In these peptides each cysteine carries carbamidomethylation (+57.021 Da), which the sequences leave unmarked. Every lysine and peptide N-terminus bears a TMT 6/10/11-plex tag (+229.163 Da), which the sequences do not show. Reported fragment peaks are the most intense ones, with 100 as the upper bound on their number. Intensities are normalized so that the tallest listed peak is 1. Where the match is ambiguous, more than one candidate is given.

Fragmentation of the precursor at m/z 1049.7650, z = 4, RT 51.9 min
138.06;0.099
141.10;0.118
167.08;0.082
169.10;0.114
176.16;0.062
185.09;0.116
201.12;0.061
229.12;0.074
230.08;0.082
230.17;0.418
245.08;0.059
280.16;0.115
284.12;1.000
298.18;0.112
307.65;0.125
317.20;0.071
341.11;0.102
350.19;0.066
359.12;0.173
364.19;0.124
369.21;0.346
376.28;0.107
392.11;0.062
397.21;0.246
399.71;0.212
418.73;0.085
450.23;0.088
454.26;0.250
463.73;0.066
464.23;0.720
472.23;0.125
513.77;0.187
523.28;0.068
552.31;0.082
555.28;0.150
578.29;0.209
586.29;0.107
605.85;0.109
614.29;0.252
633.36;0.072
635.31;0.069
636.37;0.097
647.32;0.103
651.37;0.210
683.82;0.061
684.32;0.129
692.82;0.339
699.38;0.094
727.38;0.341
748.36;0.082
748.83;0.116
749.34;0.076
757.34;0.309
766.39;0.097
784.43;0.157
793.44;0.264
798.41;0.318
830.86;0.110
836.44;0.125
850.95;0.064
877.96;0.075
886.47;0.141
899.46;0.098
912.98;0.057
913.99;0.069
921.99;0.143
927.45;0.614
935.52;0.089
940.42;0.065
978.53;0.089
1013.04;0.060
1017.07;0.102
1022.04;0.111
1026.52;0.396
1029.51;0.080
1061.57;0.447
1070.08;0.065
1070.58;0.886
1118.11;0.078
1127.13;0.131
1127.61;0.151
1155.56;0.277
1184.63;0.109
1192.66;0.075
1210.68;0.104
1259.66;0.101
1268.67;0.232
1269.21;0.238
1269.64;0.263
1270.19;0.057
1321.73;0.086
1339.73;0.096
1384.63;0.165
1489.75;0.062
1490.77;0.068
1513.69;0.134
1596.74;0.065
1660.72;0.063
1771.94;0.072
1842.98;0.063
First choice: no confident match

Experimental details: The sample comes from Homo sapiens. Conditions of this sample: material: vitreous humor. The sample was digested using trypsin. Acquisition: HCD on Orbitrap Exploris 480.